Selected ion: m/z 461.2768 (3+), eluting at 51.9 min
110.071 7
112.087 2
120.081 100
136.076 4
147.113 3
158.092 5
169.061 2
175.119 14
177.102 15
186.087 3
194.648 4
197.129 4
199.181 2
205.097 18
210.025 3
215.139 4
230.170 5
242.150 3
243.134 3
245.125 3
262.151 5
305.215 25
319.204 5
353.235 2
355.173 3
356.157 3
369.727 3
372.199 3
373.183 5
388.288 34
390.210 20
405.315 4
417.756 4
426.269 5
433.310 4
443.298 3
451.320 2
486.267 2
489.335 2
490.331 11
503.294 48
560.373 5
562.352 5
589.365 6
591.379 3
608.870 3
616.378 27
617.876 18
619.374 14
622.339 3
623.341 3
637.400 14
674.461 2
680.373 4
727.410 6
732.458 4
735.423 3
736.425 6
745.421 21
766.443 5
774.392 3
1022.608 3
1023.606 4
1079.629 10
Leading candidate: FGK(tmtpro)ELIQSR, probability 99%
Calculated mass: 1380.8050 Da
Intensity explained: 73%
Backbone bonds with an ion: 8 of 8
From protein: Titin (Ttn, A2ASS6)
Residues: 32358-32366
Precursor neutral mass: 1380.809 Da
Annotation:
120.081: immonium F
503.294: y4
616.378: y5
305.215: whole tag
745.421: y6
390.210: y3
617.876: y8^2
205.097: b2
177.102: a2
619.374: int(GK(tmtpro)E)
175.119: y1
637.400: b3
490.331: int(GK(tmtpro))
589.365: y7^2
727.410: y6-H2O
262.151: y2
766.443: b4
373.183: y3-NH3
158.092: y1-NH3
562.352: int(K(tmtpro)E)
319.204: b3^2
732.458: int(GK(tmtpro)EL)
215.139: int(EL-CO)
242.150: int(IQ)
245.125: y2-NH3
608.870: y8-H2O^2
243.134: int(EL)
372.199: y3-H2O
112.087: immonium R-NH3
486.267: y4-NH3

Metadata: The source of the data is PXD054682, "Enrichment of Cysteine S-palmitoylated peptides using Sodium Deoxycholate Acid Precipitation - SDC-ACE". Species listed for the study: Acyrthosiphon pisum and Mus musculus. Recorded for this sample: material: tissue membrane protein fraction (pooled TMT mix of six tissues); tmt channels: kidney, heart, brain, liver, brown adipose tissue, white adipose tissue (2 replicates each), tissue mixture; extract: SDC-ACE enriched de-palmitoylated peptides; method: TMTpro labelling, high pH RP fractionation, Orbitrap Exploris 480, HCD; fraction: high pH fraction 05. Digestion protease: trypsin. Fragmented using HCD.